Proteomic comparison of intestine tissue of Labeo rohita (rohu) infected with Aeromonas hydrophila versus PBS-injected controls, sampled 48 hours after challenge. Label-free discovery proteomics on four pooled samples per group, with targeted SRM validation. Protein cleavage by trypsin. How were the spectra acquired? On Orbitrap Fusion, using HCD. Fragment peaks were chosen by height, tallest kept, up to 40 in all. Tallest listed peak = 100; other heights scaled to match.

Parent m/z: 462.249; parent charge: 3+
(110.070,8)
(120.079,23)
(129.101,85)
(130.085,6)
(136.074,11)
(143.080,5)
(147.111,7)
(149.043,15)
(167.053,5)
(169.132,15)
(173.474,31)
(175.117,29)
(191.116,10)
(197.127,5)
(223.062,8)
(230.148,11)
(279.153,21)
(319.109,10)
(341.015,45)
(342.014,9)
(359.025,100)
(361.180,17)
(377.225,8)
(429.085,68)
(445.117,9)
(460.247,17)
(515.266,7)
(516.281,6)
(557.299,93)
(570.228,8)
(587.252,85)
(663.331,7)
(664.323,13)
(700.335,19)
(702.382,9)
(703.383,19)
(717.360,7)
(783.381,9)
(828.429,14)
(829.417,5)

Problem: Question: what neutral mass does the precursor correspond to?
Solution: Evaluating 3 × (m/z − 1.00728) gives 1383.725 Da.

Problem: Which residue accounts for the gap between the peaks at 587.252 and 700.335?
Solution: Observed difference: 113.083. Matching residue: leucine or isoleucine (L/I). Residue mass: 113.084.

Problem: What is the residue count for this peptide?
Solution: It contains 11 residues.

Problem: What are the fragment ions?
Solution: y1 +R = 175.12, y3 +AD = 361.18, y4 +V = 460.25, y5 +P = 557.30, y5^2+ = 279.15, b4 = 587.25, b5 +L = 700.34, b6 +K = 828.43, b4-NH3 = 570.23

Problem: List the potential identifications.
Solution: REWDLKPVADR
How sure: 0.99

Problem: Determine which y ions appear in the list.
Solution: y1, y3, y4 and y5.